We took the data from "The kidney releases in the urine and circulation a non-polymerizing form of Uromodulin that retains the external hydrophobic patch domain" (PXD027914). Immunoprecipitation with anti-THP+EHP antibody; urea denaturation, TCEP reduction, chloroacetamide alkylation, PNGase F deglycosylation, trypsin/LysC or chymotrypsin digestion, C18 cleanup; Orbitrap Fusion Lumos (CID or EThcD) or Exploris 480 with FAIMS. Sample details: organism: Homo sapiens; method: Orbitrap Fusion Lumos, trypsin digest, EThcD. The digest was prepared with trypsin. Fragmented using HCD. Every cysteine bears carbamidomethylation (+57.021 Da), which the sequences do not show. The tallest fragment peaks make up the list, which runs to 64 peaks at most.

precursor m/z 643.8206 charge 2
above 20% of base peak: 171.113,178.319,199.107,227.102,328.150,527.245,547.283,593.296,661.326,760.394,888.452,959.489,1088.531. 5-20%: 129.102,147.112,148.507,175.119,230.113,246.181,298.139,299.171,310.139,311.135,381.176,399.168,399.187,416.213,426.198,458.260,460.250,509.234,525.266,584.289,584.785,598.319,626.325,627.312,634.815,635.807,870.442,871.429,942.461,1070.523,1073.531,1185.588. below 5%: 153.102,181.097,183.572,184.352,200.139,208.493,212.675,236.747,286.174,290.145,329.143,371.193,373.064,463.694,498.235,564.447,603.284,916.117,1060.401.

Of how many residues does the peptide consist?
12 residues in total.

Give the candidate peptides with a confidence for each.
1) TPEAQVNSGLDR (0.99)

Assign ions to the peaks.
a(2) = 171.113, y(1) = 175.119, b(2)-H2O = 181.097, b(2) = 199.107, internal PE = 227.102, y(2) = 290.145, internal PEA = 298.139, internal AQV = 299.171, b(3)-H2O = 310.139, internal EAQ-H2O = 311.135, b(3) = 328.150, internal EAQ = 329.143, a(4) = 371.193, b(4)-H2O = 381.176, b(4) = 399.187, internal PEAQ = 426.198, y(4) = 460.250, b(5)-H2O = 509.234, internal PEAQV = 525.266, b(5) = 527.245, y(5) = 547.283, y(11)-H2O++ = 584.289, y(11)-NH3++ = 584.785, y(11)++ = 593.296, precursor-H2O++ = 634.815, y(6) = 661.326, y(7) = 760.394, y(8)-H2O = 870.442, y(8)-NH3 = 871.429, y(8) = 888.452, y(9)-NH3 = 942.461, y(9) = 959.489, y(10)-H2O = 1070.523, y(10) = 1088.531, y(11) = 1185.588